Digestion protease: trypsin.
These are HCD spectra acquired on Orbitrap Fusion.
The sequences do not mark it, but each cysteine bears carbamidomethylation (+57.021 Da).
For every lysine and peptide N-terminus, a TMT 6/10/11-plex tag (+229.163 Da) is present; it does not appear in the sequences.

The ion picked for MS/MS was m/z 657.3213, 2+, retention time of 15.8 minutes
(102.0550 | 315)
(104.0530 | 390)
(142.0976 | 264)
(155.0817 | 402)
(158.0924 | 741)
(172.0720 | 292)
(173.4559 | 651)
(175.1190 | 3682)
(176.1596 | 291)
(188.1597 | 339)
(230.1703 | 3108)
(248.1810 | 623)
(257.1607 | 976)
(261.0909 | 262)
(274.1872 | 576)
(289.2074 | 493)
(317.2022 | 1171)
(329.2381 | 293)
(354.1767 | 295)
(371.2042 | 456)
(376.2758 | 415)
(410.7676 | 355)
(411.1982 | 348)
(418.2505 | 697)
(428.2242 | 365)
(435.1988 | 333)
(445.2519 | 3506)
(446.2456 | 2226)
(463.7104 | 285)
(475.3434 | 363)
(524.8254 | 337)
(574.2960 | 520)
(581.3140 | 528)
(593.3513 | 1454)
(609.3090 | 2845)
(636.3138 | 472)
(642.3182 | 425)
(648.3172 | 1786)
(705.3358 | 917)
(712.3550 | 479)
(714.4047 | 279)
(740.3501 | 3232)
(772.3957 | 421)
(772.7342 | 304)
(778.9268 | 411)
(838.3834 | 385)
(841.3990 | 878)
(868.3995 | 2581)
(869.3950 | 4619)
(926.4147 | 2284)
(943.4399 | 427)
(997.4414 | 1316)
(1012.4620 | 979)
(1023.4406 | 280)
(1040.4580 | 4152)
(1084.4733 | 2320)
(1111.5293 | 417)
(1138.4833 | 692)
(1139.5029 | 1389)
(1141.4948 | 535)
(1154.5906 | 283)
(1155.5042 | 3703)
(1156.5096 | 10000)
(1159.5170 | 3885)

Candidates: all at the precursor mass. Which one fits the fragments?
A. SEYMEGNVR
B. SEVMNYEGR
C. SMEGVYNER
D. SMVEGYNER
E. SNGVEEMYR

The answer is A, SEYMEGNVR.

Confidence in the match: 99%
Fragment ions: Imm-E 102.0550 | Imm-M 104.0530 | y1-NH3+ 158.0924 | internal-GN 172.0720 | y1+ 175.1190 | tag ion 230.1703 | y2-NH3+ 257.1607 | internal-ME 261.0909 | y2+ 274.1872 | a1+ 289.2074 | b1+ 317.2022 | y3-NH3+ 371.2042 | a2+ 418.2505 | y4-NH3+ 428.2242 | y4+ 445.2519 | b2+ 446.2456 | y5+ 574.2960 | a3+ 581.3140 | b3+ 609.3090 | precursor-H2O++ 648.3172 | y6+ 705.3358 | a4+ 712.3550 | b4+ 740.3501 | a5+ 841.3990 | y7+ 868.3995 | b5+ 869.3950 | b6+ 926.4147 | y8+ 997.4414 | a7+ 1012.4620 | b7+ 1040.4580